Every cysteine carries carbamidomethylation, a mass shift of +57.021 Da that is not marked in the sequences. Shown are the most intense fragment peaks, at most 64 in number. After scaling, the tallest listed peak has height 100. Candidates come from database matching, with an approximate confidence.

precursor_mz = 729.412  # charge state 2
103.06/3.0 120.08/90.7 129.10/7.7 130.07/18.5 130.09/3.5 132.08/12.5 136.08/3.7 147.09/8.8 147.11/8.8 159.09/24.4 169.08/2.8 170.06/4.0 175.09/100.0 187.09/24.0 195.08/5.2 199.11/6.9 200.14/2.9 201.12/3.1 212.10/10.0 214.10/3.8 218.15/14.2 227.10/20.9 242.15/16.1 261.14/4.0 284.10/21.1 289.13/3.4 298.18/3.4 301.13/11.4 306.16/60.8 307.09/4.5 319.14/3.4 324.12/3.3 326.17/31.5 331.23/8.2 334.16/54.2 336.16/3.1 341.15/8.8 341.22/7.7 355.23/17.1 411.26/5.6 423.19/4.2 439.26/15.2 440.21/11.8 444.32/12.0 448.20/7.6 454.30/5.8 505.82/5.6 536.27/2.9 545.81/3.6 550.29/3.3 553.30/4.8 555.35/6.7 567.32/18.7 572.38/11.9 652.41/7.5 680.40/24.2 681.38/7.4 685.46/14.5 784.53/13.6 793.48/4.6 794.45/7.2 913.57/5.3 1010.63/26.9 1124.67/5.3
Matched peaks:
* 120.08 = F immonium
* 129.10 = y(1)-18
* 130.09 = y(1)-17
* 147.11 = y(1)
* 159.09 = W immonium
* 199.11 = PE-28 internal
* 200.14 = y(2)-18
* 201.12 = y(2)-17
* 212.10 = NP internal
* 218.15 = y(2)
* 227.10 = PE internal
* 242.15 = IQ internal
* 301.13 = WN internal
* 306.16 = a(2)
* 326.17 = PEV internal
* 331.23 = y(3)
* 334.16 = b(2)
* 341.15 = NPE internal
* 341.22 = VIQ internal
* 355.23 = IQL internal
* 439.26 = PEVI internal
* 440.21 = NPEV internal
* 444.32 = y(4)
* 448.20 = b(3)
* 454.30 = VIQL internal
* 505.82 = y(9)^2+
* 555.35 = y(5)-17
* 567.32 = PEVIQ internal
* 572.38 = y(5)
* 680.40 = PEVIQL internal
* 685.46 = y(6)
* 784.53 = y(7)
* 913.57 = y(8)
* 1010.63 = y(9)
* 1124.67 = y(10)
Best candidate: FWNPEVIQLIAK, almost certain, 99%
PTMs: none
Chemical formula: C71H108N16O17
Theoretical neutral mass: 1456.8078 Da
Intensity explained: 68%
Bond coverage: 10 of 11
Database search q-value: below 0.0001
Source protein: Phosphoglucomutase (NCU10058, Q7SCJ9)
Measured neutral mass: 1456.809 Da

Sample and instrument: The origin of the sample is Neurospora crassa. Sample details: strain: FGSC 2489; genotype: wild type; medium: Vogel's salts, pre-grown on 2% sucrose; treatment: cellobiose; dose: 0.5%; time: 2 minute. Digestion enzyme: trypsin. The spectra were recorded on Q Exactive.